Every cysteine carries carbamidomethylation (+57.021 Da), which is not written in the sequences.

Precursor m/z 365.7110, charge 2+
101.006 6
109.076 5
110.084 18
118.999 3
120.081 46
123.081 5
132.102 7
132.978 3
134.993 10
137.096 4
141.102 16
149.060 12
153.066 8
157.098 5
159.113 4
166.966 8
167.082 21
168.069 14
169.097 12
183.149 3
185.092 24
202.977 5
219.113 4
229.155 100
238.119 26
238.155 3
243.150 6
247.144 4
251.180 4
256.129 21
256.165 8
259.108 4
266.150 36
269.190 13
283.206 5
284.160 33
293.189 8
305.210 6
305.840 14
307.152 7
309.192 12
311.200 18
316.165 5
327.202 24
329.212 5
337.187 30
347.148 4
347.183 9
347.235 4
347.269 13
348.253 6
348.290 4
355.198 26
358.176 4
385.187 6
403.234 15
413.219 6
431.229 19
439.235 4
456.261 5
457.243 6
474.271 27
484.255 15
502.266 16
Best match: APSVFPL
Confidence in the match: 90%
Mods: none
Chemical formula: C36H55N7O9
Monoisotopic mass: 729.4061 Da
Error: +1.8 ppm
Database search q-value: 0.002
Neutral mass: 729.407 Da
Peptide ends: one end was not made by the enzyme
Residues the ladder does not order: A1-P2
Ions assigned: 120.08 = immonium F, 132.10 = y1, 141.10 = a2, 169.10 = b2, 229.16 = y2, 238.12 = b3-H2O, 256.13 = b3, 266.15 = int(PSV-H2O), 284.16 = int(PSV), 327.20 = a4, 337.19 = b4-H2O, 355.20 = b4, 431.23 = int(PSVF), 474.27 = a5, 484.26 = b5-H2O, 502.27 = b5

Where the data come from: Sample from Homo sapiens. Protease: trypsin. Measured on Orbitrap Eclipse (HCD).